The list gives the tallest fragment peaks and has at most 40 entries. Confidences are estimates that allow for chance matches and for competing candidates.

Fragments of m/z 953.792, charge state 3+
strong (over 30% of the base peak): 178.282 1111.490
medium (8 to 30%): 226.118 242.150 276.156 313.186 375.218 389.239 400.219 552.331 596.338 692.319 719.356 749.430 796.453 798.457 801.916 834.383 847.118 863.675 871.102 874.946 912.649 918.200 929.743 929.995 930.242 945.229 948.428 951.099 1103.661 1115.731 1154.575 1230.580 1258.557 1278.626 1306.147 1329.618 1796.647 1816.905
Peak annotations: [(276.156, "y2"), (389.239, "y3"), (719.356, "y6"), (834.383, "y7"), (948.428, "y8"), (1111.490, "y9"), (1258.557, "y10"), (1230.580, "y22 2+"), (400.219, "b4"), (596.338, "b6"), (796.453, "b8"), (874.946, "b17 2+"), (226.118, "b2-H2O")]
Putative peptide: DKGVPVTVGSVFTADQFYNDDSQIEK
Est. probability: 0.90
Chemical formula: C126H191N31O45
Theoretical neutral mass: 2858.3610 Da
Intensity explained: 33%
Precursor neutral mass: 2858.354 Da
Residues the ladder does not order: D1-V4, P5-V6, T7-V8, G9-Q16, D21-Q23, E25-K26

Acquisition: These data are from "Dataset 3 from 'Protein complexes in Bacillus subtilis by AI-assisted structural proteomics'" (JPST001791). The sample material stems from Bacillus subtilis subsp. subtilis str. 168. The sample: strain: 168; material: cells, soluble proteome; treatment: in-cell crosslinking with DSSO; extract: crosslinked peptides enriched by cation exchange and size exclusion chromatography. Proteins were digested with trypsin. The mass spectrometer was Orbitrap Fusion Lumos.